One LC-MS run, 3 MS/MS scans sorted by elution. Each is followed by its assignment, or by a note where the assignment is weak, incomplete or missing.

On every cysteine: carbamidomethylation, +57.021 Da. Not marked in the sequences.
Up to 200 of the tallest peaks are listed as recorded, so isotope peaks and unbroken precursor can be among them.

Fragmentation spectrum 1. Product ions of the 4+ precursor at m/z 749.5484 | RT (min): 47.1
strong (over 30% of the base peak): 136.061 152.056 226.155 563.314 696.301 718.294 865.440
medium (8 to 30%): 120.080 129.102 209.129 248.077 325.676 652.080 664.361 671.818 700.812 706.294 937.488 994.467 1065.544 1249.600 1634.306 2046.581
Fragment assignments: {"563.314": "y5", "664.361": "y6", "865.440": "y9", "1249.600": "y13", "226.155": "b2", "209.129": "b2-NH3"}
ID: KPS[+79.9663]GGSS[+79.9663]RGNS[+79.9663]RPGT[+79.9663]PSAEGGSTSSTLR
Probability: 15%
Alternative assignments: KPS[+79.9663]GGS[+79.9663]SRGNS[+79.9663]RPGT[+79.9663]PSAEGGSTSSTLR (confidence 15%); KPS[+79.9663]GGS[+79.9663]S[+79.9663]RGNSRPGT[+79.9663]PSAEGGSTSSTLR (confidence 15%); KPSGGS[+79.9663]S[+79.9663]RGNS[+79.9663]RPGT[+79.9663]PSAEGGSTSSTLR (confidence 10%)

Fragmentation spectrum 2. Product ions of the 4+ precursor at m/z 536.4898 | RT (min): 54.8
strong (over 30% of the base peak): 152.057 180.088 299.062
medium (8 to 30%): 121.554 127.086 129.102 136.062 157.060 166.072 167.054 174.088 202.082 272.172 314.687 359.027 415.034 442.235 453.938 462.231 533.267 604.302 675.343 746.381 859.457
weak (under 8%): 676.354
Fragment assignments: {"462.231": "y4", "533.267": "y5", "604.302": "y6", "675.343": "y7", "746.381": "y8", "859.457": "y9", "202.082": "b2", "174.088": "a2"}
ID: NSASMS[+79.9663]PGHPTHLAAAASAER
Probability: 65%
Alternative assignments: NSAS[+79.9663]MSPGHPTHLAAAASAER (confidence 15%); NSASMSPGHPT[+79.9663]HLAAAASAER (confidence 5%)

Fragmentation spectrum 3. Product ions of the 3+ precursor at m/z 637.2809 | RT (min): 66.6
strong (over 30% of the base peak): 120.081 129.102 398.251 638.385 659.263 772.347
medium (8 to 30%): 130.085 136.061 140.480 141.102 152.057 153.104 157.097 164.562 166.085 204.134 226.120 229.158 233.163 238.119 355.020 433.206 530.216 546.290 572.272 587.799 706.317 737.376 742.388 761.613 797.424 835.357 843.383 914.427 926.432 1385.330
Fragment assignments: {"204.134": "y2", "433.206": "y4", "546.290": "y5", "706.317": "y6", "835.357": "y7", "530.216": "b4", "659.263": "b5", "772.347": "b6", "843.383": "b7", "129.102": "y1-H2O", "130.085": "y1-NH3"}
ID: EREDEIATMECINN[+0.9840]GK
Probability: 90%
Alternative assignments: EREDEIATMECIN[+0.9840]NGK (confidence 5%)
Mods: deamidation on N14
Share of listed intensity explained: 39%
Order not fixed by the main ion series: E1-D4, T8-M9, N13-N14, G15-K16

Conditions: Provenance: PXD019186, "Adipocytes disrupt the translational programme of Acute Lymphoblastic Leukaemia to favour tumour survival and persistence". Material from Homo sapiens was analysed. Conditions of this sample: strain: Nalm-6; material: leukaemia cells isolated from co-culture; health: acute lymphoblastic leukaemia; medium: RPMI 1640 with 10% FBS; extract: phosphopeptides (TiO2 enrichment). Peptides were produced with trypsin as the protease. The instrument was Q Exactive.